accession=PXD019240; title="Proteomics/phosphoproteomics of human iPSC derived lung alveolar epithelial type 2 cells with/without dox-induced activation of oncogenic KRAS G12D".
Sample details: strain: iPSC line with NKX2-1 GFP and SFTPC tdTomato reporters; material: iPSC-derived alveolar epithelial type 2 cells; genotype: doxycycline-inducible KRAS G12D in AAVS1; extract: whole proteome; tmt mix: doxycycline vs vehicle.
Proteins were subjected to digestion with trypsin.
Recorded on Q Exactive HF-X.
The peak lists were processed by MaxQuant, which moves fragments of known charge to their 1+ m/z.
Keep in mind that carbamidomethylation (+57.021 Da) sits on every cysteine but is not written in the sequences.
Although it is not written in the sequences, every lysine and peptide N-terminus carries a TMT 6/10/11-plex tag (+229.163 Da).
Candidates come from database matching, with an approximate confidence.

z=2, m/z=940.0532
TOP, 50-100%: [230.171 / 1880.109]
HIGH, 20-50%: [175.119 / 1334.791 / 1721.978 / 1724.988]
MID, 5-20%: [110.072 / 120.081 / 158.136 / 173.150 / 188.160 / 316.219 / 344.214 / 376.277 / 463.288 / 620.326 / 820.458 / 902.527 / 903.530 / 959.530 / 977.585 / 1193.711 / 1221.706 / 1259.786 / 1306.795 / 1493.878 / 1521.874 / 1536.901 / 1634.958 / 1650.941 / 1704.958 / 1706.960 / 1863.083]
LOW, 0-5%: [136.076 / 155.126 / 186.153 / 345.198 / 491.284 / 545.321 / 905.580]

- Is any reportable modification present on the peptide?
  The answer is no.

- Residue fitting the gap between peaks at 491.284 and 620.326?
  Here the gap is 129.042, a match for glutamate (E) with its residue mass of 129.043.

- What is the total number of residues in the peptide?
  Residue count: 11.

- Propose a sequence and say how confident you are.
  NFEKPFLWLAR
Confidence: 99%
Alternative assignments: none

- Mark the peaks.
  F immonium 120.081 | y1+ 175.119 | cleaved tag 230.171 | a1+ 316.219 | b1+ 344.214 | a2+ 463.288 | b2+ 491.284 | y4+ 545.321 | b3+ 620.326 | y7+ 902.527 | b4+ 977.585 | a6+ 1193.711 | b6+ 1221.706 | y8+ 1259.786 | a7+ 1306.795 | b7+ 1334.791

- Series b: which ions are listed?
  b1, b2, b3, b4, b6 and b7.

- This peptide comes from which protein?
  GTP-binding nuclear protein Ran (RAN, P62826), residues 156 to 166.